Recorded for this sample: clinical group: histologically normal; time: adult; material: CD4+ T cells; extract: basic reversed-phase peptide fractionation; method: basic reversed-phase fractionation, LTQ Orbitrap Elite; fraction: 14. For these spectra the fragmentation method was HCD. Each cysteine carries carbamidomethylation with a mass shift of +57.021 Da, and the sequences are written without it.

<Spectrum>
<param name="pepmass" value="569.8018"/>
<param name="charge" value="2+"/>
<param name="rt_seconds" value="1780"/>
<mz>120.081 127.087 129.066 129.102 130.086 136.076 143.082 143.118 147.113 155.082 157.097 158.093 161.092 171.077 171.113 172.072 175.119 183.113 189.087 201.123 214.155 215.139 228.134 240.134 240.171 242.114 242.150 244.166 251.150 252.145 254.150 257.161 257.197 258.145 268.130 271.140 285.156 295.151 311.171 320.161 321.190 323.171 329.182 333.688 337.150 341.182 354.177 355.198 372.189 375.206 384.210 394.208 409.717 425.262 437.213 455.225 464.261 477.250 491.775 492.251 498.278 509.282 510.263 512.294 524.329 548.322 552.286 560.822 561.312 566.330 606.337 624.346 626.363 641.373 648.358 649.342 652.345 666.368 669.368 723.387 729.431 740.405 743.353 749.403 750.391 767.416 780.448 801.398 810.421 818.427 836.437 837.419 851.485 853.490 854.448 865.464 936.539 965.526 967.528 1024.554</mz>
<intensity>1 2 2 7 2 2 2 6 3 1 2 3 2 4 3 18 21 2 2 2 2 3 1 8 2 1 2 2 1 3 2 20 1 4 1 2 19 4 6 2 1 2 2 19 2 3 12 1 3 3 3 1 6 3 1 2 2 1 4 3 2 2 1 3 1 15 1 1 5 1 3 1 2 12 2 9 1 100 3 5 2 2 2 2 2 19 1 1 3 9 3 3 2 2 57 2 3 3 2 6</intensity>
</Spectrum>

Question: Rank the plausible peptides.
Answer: [+43.0058]-AGLSTPGSLHR
Estimated probability: 99%

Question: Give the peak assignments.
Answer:
* 175.12 = y(1)
* 425.26 = y(3)
* 512.29 = y(4)
* 666.37 = y(6)
* 333.69 = y(6)²⁺
* 767.42 = y(7)
* 384.21 = y(7)²⁺
* 854.45 = y(8)
* 967.53 = y(9)
* 1024.55 = y(10)
* 172.07 = b(2)
* 285.16 = b(3)
* 372.19 = b(4)
* 158.09 = y(1)-NH3
* 295.15 = y(2)-NH3
* 648.36 = y(6)-H2O
* 649.34 = y(6)-NH3
* 749.40 = y(7)-H2O
* 750.39 = y(7)-NH3
* 375.21 = y(7)-H2O²⁺
* 836.44 = y(8)-H2O
* 837.42 = y(8)-NH3
* 354.18 = b(4)-H2O
* 455.23 = b(5)-H2O
* 257.16 = a(3)
* 127.09 = internal PG-CO
* 143.12 = internal GL-CO
* 155.08 = internal PG
* 161.09 = internal ST-CO
* 171.08 = internal ST-H2O
* 171.11 = internal GL
* 183.11 = internal LS-H2O
* 189.09 = internal ST
* 201.12 = internal LS
* 240.13 = internal GLS-H2O
* 242.11 = internal PGS
* 251.15 = internal LH
* 258.15 = internal GLS
* 355.20 = internal PGSL

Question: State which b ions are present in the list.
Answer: b2, b3 and b4.